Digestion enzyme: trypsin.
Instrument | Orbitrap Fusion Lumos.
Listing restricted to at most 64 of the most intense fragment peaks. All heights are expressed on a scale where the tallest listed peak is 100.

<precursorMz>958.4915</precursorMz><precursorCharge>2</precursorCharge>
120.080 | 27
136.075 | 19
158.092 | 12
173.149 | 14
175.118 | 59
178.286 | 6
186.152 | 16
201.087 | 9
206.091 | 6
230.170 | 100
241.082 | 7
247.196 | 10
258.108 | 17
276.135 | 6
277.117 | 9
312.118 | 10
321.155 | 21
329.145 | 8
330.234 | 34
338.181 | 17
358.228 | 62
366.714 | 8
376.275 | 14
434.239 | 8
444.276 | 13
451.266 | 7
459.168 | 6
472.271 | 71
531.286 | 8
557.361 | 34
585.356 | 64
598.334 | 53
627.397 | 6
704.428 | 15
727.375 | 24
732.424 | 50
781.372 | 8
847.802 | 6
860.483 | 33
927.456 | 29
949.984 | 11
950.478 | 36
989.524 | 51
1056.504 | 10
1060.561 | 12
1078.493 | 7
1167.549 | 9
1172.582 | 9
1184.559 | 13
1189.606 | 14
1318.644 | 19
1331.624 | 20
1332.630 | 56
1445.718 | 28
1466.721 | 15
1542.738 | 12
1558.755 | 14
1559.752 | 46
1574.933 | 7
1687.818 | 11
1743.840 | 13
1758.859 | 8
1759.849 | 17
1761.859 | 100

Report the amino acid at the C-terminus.
Residue: arginine (R).

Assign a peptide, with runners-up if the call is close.
1. [TMT6plex]-QNLFQEAEEFLYR | 99%

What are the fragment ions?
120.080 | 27 [F immonium]
136.075 | 19 [Y immonium]
158.092 | 12 [y1-NH3+]
173.149 | 14 [?]
175.118 | 59 [y1+]
178.286 | 6 [?]
186.152 | 16 [?]
201.087 | 9 [int. EA]
206.091 | 6 [?]
230.170 | 100 [tag ion]
241.082 | 7 [?]
247.196 | 10 [?]
258.108 | 17 [int. QE]
276.135 | 6 [int. FQ]
277.117 | 9 [int. EF]
312.118 | 10 [?]
321.155 | 21 [y2-NH3+]
329.145 | 8 [int. QEA]
330.234 | 34 [a1+]
338.181 | 17 [y2+]
358.228 | 62 [b1+]
366.714 | 8 [?]
376.275 | 14 [?]
434.239 | 8 [y3-NH3+]
444.276 | 13 [a2+]
451.266 | 7 [y3+]
459.168 | 6 [?]
472.271 | 71 [b2+]
531.286 | 8 [?]
557.361 | 34 [a3+]
585.356 | 64 [b3+]
598.334 | 53 [y4+]
627.397 | 6 [?]
704.428 | 15 [a4+]
727.375 | 24 [y5+]
732.424 | 50 [b4+]
781.372 | 8 [?]
847.802 | 6 [?]
860.483 | 33 [b5+]
927.456 | 29 [y7+]
949.984 | 11 [p-NH3++]
950.478 | 36 [?]
989.524 | 51 [b6+]
1056.504 | 10 [y8+]
1060.561 | 12 [b7+]
1078.493 | 7 [?]
1167.549 | 9 [?]
1172.582 | 9 [b8-NH3+]
1184.559 | 13 [y9+]
1189.606 | 14 [b8+]
1318.644 | 19 [b9+]
1331.624 | 20 [y10+]
1332.630 | 56 [?]
1445.718 | 28 [?]
1466.721 | 15 [?]
1542.738 | 12 [?]
1558.755 | 14 [y12+]
1559.752 | 46 [?]
1574.933 | 7 [?]
1687.818 | 11 [?]
1743.840 | 13 [?]
1758.859 | 8 [?]
1759.849 | 17 [?]
1761.859 | 100 [?]

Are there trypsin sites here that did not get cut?
Missed cleavages: none.

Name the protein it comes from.
Proteasome activator complex subunit 2 (PSME2, A0A8C0PY46), residues 22 to 34.

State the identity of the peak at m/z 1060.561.
Assignment for m/z 1060.561: b7+, i.e. the first 7 residues (QNLFQEA), charge 1+.

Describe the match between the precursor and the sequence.
m/z calculated: 958.4912. Resulting error: +0.3 ppm.